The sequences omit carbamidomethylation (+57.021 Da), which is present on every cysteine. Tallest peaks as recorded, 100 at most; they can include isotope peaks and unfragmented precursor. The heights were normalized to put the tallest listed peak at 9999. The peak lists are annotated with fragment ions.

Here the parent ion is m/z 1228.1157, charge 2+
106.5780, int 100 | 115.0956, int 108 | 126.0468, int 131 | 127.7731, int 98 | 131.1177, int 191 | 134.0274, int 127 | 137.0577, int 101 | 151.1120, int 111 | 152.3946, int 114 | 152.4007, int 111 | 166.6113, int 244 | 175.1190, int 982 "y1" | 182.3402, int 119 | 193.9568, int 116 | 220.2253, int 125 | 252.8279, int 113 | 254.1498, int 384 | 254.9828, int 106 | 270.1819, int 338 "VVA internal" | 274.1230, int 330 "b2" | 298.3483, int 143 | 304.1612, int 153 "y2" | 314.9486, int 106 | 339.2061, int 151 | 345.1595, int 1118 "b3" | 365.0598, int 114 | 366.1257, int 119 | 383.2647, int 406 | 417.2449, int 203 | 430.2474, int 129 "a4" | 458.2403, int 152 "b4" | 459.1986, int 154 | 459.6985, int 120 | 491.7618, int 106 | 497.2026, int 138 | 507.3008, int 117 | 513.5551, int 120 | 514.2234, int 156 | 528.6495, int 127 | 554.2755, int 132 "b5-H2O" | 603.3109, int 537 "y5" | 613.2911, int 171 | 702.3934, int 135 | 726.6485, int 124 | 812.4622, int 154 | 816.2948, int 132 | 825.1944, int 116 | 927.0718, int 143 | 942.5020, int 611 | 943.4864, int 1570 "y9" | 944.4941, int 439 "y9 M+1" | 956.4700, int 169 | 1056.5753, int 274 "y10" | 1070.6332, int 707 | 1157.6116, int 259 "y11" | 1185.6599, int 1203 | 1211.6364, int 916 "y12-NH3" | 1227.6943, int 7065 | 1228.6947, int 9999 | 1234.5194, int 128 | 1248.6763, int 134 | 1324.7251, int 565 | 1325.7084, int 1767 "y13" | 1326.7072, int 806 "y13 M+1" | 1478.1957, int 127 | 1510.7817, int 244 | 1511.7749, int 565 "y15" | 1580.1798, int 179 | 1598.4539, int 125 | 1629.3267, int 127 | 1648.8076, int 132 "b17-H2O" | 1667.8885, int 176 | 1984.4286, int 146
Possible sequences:
  ICAINSEGVGEPATLPGSVVAQ[+0.9840]ER	99%
Molecular formula: C103H171N29O38S
Monoisotopic mass: 2454.2061 Da
Precursor mass error: +4.4 ppm
Backbone bonds with an ion: 11 of 23
Protein match: Titin (TTN, Q8WZ42)
Protein positions: 26005-26028
Measured neutral mass: 2454.217 Da

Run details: The sample was obtained from Homo sapiens. Cleavage enzyme: trypsin. Fragmentation technique: HCD.